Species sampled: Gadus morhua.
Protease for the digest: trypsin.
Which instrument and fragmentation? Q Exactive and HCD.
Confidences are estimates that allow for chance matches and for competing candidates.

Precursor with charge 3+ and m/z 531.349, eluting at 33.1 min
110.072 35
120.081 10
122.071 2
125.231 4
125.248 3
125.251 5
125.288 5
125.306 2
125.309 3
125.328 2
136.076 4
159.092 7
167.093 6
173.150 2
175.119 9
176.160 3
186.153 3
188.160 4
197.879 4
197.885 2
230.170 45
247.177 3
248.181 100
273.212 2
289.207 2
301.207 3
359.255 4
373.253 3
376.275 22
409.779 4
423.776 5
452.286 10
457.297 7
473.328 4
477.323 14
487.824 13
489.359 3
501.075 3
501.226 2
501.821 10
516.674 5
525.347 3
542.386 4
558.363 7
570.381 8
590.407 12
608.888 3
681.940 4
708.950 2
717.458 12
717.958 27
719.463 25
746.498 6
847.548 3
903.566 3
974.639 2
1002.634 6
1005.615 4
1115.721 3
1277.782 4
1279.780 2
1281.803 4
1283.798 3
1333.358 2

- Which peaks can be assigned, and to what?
  230.170 tag ion
373.253 b3++
376.275 y1
423.776 b4++
452.286 b5++
477.323 y2
501.821 b6++
525.347 p-H2O+++
558.363 b7++
590.407 y3
608.888 b8++
746.498 y5
847.548 y6
903.566 b5
974.639 a6
1002.634 b6
1005.615 y8
1115.721 b7

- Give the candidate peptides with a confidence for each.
  (tmt)-K(tmt)GTTGVLTK(tmt)
P(correct): 99%

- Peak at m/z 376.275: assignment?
  Ion y1 is the peak at m/z 376.275: the last residue (K), charge 1+.

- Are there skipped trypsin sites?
  1, located after K1.

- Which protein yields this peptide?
  Proteasome subunit beta (PSMB7, A0A8C5BBS7), residues 261 to 269.

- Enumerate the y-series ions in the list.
  y1, y2, y3, y5, y6 and y8.